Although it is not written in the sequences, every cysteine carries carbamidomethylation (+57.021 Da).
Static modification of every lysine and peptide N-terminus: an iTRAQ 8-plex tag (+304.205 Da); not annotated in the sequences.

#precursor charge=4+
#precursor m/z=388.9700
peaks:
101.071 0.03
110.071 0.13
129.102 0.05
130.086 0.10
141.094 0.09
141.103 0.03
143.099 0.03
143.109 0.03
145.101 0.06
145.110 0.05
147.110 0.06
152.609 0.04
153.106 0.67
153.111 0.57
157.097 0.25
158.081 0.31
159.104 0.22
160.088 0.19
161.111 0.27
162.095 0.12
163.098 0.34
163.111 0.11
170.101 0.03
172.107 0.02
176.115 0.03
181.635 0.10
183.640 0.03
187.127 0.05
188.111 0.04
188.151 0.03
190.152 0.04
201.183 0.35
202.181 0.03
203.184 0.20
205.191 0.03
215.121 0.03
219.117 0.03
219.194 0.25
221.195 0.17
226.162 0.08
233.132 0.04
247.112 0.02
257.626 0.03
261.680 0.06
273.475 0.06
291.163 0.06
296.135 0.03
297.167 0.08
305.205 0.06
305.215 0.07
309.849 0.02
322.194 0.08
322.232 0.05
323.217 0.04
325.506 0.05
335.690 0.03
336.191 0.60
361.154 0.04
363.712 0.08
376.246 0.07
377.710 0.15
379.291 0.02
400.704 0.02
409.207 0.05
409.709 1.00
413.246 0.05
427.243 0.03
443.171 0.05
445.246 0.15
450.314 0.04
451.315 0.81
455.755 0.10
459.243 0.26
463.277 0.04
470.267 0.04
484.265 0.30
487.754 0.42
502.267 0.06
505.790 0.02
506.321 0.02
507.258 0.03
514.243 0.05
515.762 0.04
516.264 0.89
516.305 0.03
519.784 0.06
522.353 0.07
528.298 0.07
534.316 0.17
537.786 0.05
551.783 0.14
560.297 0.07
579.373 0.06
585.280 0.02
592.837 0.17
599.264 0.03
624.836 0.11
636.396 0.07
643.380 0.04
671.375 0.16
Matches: {"ASAHM[Oxidation]VGGAK": "99%"}
Elemental formula: C52[13C]14H113N19[15N]2O19S; Calculated mass: 1551.8653 Da; Precursor mass error: -9.2 ppm; Backbone bonds with an ion: 9 of 9; Measured neutral mass: 1551.851 Da; Order not fixed by the main ion series: none
Peak identities: 110.071 is imm(H); 226.162 is y1++; 261.680 is y2++; 296.135 is int(SAH); 305.215 is cleaved tag; 336.191 is b4++; 361.154 is int(M[Oxidation]VGG); 376.246 is b1; 400.704 is b5-H2O++; 409.709 is b5++; 443.171 is int(SAHM[Oxidation]); 451.315 is y1; 459.243 is b6++; 463.277 is b2; 487.754 is b7++; 506.321 is a3; 507.258 is b8-H2O++; 516.264 is b8++; 516.305 is b3-H2O; 522.353 is y2; 534.316 is b3; 551.783 is b9++; 579.373 is y3; 636.396 is y4; 643.380 is a4; 671.375 is b4

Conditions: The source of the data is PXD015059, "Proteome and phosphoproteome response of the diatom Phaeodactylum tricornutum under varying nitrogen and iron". The sample comes from Phaeodactylum tricornutum. The diatom Phaeodactylum tricornutum was grown under varying iron levels over a diel cycle, or under short-term nitrogen changes with different nitrogen sources. The proteome and phosphoproteome were profiled with iTRAQ labelling to find phosphorylation changes tied to nutrient status. Data acquired on LTQ Orbitrap Velos.